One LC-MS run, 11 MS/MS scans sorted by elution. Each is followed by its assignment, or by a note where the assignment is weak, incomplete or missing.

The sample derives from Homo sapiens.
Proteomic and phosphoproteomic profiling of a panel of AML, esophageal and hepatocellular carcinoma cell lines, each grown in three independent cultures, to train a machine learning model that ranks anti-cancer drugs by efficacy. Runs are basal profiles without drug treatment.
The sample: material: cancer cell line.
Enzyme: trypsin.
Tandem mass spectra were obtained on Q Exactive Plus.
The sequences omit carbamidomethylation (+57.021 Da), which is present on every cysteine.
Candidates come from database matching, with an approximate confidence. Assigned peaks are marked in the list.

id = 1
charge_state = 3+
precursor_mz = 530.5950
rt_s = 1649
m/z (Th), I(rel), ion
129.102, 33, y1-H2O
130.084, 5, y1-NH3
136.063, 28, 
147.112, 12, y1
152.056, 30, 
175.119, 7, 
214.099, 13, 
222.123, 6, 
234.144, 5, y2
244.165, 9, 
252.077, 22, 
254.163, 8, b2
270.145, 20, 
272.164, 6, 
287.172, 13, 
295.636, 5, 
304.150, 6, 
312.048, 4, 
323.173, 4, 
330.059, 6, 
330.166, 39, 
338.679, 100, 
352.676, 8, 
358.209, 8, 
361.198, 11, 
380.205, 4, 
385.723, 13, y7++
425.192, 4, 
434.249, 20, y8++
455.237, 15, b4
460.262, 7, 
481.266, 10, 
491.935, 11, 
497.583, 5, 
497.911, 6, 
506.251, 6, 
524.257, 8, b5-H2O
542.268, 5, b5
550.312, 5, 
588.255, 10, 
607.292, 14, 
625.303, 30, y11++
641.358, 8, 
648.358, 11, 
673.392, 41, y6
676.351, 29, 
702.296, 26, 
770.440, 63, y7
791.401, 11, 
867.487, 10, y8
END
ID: RPSNST(ph)PPPTQLSK
Probability correct: 0.80
Close rivals: RPS(ph)NSTPPPTQLSK [0.10]; RPSNS(ph)TPPPTQLSK [0.05]
Same sequence; the site is what is uncertain.
From protein: Serine/threonine-protein phosphatase 2A 56 kDa regulatory subunit delta isoform (PPP2R5D, Q14738); Location: 58-71

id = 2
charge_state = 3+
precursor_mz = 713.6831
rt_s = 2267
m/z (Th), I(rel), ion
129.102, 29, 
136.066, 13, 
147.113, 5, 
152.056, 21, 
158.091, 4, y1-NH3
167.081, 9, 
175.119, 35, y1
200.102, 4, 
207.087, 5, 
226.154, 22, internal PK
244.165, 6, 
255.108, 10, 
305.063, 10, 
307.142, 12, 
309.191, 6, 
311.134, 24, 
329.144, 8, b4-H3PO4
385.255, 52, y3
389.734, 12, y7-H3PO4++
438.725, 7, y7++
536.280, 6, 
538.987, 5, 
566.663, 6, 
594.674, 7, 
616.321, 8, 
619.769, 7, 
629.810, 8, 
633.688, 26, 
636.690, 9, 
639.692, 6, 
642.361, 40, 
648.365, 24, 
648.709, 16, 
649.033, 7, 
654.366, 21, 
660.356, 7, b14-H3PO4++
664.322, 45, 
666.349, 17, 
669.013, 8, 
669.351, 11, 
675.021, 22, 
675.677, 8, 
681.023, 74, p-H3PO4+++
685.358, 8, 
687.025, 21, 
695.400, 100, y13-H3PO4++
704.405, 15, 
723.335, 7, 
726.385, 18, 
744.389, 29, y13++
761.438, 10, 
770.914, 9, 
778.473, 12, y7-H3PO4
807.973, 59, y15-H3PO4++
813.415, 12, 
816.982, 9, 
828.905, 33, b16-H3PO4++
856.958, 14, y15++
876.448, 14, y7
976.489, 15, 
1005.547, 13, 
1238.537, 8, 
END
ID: SGTT(ph)PKPVINSTPGRT(ph)PLR
Probability correct: 0.65
Close rivals: S(ph)GTTPKPVINSTPGRT(ph)PLR [0.20]; SGT(ph)TPKPVINSTPGRT(ph)PLR [0.10]
Same sequence; the site is what is uncertain.
From protein: Cell division cycle 5-like protein (CDC5L, Q99459); Location: 427-445

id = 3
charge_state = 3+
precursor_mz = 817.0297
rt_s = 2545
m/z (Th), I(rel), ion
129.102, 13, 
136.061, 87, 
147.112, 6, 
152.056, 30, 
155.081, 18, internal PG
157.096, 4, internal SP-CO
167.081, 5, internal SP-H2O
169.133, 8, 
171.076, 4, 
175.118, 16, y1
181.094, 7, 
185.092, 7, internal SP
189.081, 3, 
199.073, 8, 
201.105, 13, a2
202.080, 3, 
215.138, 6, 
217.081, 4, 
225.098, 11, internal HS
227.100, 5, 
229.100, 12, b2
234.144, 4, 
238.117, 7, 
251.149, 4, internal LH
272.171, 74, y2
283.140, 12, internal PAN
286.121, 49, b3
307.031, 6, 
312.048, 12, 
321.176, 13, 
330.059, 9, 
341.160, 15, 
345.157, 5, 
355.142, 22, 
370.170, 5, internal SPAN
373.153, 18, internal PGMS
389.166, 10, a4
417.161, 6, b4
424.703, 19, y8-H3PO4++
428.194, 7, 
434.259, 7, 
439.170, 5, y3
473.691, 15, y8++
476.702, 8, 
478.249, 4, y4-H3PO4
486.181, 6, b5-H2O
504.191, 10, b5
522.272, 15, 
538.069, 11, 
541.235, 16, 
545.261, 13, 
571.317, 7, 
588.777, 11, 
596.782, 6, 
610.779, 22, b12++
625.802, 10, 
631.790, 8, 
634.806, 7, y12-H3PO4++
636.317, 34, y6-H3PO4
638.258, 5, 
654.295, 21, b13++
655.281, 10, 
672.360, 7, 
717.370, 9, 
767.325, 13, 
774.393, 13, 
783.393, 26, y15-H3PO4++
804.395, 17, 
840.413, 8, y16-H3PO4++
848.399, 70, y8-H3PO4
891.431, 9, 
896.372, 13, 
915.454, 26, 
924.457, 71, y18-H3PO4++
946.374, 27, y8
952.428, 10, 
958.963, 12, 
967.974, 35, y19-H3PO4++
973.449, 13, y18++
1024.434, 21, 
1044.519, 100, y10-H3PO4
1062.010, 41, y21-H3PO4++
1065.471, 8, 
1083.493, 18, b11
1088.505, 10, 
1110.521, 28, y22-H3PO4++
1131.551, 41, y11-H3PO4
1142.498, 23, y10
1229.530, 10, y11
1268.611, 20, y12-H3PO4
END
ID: MPGMSPANPSLHSPVPDASHS(ph)PR
Probability correct: 0.98
Share of listed intensity explained: 62%; Bonds covered: 11 of 22; From protein: Mediator of RNA polymerase II transcription subunit 14 (MED14, O60244); Location: 1124-1146

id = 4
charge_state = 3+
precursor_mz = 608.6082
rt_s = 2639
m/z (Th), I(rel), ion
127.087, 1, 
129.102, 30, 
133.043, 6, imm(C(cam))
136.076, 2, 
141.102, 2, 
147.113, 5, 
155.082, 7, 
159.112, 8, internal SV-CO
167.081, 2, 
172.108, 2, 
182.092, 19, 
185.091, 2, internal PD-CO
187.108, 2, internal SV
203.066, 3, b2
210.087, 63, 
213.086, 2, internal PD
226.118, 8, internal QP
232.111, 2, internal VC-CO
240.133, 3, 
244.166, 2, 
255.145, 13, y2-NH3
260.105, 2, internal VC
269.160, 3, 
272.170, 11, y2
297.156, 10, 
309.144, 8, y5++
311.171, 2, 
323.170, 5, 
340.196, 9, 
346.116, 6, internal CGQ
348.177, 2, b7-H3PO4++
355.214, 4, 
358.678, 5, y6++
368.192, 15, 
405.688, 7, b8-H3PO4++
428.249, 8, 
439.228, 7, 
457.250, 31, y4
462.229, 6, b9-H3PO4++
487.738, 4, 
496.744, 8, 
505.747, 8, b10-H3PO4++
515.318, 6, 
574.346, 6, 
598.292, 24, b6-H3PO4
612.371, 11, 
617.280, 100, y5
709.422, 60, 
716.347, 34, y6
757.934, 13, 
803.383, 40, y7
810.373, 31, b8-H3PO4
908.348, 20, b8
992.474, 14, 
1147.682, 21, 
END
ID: DSGRLS(ph)PDLSVCGQPR
Probability correct: 0.98
Share of listed intensity explained: 53%; Bonds covered: 7 of 15; From protein: Serine/threonine-protein kinase haspin (HASPIN, Q8TF76); Location: 142-157

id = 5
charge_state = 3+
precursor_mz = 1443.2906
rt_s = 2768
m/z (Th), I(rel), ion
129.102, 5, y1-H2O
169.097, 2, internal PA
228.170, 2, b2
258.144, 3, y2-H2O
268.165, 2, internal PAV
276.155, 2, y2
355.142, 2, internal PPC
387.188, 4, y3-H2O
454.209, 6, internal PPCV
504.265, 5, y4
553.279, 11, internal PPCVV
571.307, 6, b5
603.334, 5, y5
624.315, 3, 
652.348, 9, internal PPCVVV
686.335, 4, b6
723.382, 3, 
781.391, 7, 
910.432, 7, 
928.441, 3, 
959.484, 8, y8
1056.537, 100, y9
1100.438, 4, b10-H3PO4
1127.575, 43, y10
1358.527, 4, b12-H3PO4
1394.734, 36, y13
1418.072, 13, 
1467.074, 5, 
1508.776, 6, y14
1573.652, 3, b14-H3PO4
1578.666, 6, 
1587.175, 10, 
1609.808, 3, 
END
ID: VKLDDDS(ph)DDDEESKEGQESSSSAANTNPAVAPPCVVVEEK
Probability correct: 0.85
Close rivals: something else [0.15]
Share of listed intensity explained: 82%; Bonds covered: 11 of 39; From protein: Splicing factor, suppressor of white-apricot homolog (SFSWAP, Q12872); Location: 598-637

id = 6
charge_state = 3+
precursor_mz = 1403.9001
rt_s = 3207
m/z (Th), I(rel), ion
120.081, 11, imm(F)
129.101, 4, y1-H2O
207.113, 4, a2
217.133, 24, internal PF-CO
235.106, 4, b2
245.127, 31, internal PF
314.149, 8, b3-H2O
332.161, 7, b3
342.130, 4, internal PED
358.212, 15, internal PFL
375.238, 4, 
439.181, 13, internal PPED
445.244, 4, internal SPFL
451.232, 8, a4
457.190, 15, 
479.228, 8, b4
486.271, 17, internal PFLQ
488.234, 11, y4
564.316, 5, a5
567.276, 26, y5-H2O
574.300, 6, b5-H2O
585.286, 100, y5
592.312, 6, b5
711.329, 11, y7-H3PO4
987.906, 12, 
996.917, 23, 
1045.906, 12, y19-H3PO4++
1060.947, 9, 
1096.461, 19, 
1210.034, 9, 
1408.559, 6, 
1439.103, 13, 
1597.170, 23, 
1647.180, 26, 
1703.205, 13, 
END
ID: FSPFLQTAEDNTQDEVAGAPADHHGPS(ph)DEEQGS(ph)PPEDK
Probability correct: 0.55
Close rivals: something else [0.45]

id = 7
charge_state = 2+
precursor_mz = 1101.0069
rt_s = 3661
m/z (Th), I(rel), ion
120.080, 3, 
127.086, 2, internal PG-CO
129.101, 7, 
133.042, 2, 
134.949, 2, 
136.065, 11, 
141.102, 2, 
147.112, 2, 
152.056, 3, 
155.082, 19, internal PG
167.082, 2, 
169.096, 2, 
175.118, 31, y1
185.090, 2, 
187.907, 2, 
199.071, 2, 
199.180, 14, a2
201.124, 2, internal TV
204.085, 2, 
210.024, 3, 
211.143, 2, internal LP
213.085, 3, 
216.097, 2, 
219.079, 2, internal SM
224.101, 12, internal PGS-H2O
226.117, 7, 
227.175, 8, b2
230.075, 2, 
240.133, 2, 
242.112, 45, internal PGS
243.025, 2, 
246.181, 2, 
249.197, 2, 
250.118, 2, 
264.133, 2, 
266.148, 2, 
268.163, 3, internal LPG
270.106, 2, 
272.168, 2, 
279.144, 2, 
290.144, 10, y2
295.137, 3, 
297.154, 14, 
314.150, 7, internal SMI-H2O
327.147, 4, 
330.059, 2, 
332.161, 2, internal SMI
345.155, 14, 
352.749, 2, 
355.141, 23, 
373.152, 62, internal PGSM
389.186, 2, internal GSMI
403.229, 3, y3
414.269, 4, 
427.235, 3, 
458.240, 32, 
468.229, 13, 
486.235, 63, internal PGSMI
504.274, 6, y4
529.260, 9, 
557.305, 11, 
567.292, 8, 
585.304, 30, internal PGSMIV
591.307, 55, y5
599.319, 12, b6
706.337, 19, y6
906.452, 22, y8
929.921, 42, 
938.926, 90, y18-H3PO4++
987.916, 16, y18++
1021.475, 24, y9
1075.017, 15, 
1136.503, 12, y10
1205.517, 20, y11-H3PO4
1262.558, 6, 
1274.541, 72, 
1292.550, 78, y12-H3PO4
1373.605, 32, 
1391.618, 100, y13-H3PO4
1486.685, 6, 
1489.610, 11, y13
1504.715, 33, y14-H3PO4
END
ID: ILPGSMIVSS(ph)DDTVDSTIDR
Probability correct: 0.85
Close rivals: ILPGSMIVS(ph)SDDTVDSTIDR [0.10]
Same sequence; the site is what is uncertain.
Share of listed intensity explained: 68%; Bonds covered: 12 of 19; From protein: Lariat debranching enzyme (DBR1, Q9UK59); Location: 470-489

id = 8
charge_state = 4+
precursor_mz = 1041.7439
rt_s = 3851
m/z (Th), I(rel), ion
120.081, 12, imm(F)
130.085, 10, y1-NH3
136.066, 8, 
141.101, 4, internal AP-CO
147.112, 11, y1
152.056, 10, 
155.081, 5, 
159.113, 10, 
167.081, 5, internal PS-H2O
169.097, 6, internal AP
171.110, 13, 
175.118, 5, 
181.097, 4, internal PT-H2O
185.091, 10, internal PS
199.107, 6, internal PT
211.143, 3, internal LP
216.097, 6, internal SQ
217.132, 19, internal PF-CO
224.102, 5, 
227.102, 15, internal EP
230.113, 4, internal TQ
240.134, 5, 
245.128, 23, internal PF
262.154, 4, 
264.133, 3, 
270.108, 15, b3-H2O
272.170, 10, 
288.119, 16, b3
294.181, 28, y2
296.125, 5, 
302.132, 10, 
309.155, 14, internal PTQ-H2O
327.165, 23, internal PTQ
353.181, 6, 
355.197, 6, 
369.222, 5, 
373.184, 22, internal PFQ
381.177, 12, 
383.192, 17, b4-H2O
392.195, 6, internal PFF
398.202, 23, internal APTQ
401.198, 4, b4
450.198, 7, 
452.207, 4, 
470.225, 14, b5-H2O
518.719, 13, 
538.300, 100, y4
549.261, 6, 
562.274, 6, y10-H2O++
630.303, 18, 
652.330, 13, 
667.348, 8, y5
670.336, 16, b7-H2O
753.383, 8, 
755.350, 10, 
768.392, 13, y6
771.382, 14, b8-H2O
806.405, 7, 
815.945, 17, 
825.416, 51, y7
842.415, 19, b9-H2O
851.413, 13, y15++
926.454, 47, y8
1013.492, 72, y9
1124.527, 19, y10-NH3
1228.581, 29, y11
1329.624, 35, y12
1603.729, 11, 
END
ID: EASLSSLTAPTQAPMSNS(ph)PSKPSLPFQTSQSTGTEPFFK
Probability correct: 0.45
Close rivals: EASLSSLTAPTQAPMS(ph)NSPSKPSLPFQTSQSTGTEPFFK [0.10]; EASLSSLTAPTQAPMSNSPS(ph)KPSLPFQTSQSTGTEPFFK [0.10]; EASLSSLTAPTQAPMSNSPSKPS(ph)LPFQTSQSTGTEPFFK [0.05]; something else [0.30]
Same sequence; the site is what is uncertain.

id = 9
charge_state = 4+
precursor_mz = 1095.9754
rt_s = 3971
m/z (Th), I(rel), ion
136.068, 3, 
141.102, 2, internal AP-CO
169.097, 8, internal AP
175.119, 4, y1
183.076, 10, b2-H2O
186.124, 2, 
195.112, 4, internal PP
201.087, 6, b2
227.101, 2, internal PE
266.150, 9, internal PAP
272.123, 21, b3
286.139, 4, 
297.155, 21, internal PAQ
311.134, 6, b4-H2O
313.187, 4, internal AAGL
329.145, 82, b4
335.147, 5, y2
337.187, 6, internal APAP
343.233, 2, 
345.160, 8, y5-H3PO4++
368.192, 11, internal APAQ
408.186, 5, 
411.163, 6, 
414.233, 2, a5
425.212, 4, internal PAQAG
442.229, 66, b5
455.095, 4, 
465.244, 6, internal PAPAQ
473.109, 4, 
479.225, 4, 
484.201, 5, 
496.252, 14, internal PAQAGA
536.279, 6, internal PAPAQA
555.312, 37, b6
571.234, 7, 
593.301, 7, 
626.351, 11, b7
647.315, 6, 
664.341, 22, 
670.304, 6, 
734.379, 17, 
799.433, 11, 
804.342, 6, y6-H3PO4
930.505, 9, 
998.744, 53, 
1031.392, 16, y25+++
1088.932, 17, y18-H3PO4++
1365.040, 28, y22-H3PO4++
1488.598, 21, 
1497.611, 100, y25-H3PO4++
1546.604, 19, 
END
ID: (ac)-SAAGLLAPAPAQAGAPPAPEYYPEEDEELESAEDDERS(ph)CR
Probability correct: 0.85
Close rivals: something else [0.15]
Share of listed intensity explained: 70%; Bonds covered: 9 of 39; From protein: Sin3 histone deacetylase corepressor complex component SDS3 (SUDS3, Q9H7L9); Location: 2-41

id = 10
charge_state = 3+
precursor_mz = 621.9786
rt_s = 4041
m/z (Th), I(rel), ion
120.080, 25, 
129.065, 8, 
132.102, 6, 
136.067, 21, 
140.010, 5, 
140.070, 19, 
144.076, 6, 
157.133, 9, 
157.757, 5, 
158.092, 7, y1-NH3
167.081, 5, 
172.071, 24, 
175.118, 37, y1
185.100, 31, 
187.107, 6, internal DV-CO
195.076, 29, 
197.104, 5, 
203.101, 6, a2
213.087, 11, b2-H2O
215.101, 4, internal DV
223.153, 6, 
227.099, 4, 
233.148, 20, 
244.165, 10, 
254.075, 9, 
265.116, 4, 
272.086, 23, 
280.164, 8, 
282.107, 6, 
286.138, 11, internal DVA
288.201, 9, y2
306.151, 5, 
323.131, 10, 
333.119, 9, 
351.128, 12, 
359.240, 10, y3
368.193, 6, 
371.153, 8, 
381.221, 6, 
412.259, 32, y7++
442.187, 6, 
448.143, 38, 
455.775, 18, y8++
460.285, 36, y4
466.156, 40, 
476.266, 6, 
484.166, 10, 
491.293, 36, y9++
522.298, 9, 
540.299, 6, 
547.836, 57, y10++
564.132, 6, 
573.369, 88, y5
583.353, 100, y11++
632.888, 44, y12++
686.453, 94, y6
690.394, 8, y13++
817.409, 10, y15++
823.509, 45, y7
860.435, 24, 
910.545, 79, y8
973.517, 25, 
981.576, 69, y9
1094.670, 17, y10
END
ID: ETS(ph)SDVALASHILTALR
Probability correct: 0.50
Close rivals: ETSS(ph)DVALASHILTALR [0.30]; ET(ph)SSDVALASHILTALR [0.20]
Same sequence; the site is what is uncertain.
From protein: DNA fragmentation factor subunit alpha (DFFA, O00273); Location: 230-246

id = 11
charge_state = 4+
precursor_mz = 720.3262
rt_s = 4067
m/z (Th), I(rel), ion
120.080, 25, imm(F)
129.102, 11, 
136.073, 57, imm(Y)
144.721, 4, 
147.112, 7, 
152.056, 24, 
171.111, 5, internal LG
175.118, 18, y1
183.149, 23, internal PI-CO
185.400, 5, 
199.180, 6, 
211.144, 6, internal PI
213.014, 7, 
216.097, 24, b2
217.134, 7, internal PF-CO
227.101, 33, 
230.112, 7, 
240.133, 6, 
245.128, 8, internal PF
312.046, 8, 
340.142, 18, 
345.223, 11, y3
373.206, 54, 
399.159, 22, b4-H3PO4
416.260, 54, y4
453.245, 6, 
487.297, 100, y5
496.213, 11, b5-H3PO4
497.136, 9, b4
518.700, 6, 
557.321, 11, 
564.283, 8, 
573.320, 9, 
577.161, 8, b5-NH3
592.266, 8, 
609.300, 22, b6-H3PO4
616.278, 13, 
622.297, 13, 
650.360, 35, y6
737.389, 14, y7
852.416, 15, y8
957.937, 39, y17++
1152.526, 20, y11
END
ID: SQS(ph)NPILGSPFFSHFDGQDSYAAAVR
Probability correct: 0.85
Close rivals: S(ph)QSNPILGSPFFSHFDGQDSYAAAVR [0.10]
Same sequence; the site is what is uncertain.
Share of listed intensity explained: 67%; Bonds covered: 11 of 25; From protein: Mitogen-activated protein kinase kinase kinase 20 (MAP3K20, Q9NYL2); Location: 591-616